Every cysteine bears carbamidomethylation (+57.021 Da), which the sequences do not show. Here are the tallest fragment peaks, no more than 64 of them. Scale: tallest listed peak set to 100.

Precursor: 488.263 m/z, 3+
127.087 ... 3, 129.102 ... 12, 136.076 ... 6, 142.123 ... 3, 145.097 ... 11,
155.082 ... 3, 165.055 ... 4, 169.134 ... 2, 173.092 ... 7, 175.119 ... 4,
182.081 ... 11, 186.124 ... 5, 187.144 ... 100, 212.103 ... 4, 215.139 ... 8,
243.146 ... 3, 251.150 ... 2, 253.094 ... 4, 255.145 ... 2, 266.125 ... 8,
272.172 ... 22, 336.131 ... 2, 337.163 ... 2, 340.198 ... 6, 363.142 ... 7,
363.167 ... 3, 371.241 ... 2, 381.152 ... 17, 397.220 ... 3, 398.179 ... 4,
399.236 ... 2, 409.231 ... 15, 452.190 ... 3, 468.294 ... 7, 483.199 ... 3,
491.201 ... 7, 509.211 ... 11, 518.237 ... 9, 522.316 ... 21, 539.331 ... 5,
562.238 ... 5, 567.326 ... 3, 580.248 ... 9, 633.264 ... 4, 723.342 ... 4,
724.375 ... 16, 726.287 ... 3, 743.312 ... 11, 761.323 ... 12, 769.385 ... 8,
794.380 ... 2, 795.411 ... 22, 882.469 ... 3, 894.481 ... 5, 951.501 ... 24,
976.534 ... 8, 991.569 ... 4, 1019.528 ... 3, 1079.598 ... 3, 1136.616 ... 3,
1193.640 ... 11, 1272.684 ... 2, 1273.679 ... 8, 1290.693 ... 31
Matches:
- ATPGGKGVASDLHPR - 99%
PTMs: none
Chemical formula: C62H103N21O20
Theoretical neutral mass: 1461.7688 Da
Intensity explained: 39%
Bond coverage: 12 of 14
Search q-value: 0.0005
Assigned peaks: {"145.097": "a2", "155.082": "b2-H2O", "173.092": "b2", "175.119": "y1", "212.103": "internal-PGG", "243.146": "internal-GGK", "255.145": "y2-NH3", "272.172": "y2", "340.198": "internal-PGGK", "397.220": "internal-PGGKG", "409.231": "y3", "522.316": "y4", "724.375": "y6", "795.411": "y7", "894.481": "y8", "951.501": "y9", "1079.598": "y10", "1136.616": "y11", "1193.640": "y12", "1272.684": "y13-H2O", "1290.693": "y13"}

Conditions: Sample source (organism): Caenorhabditis elegans. The digesting enzyme was chymotrypsin.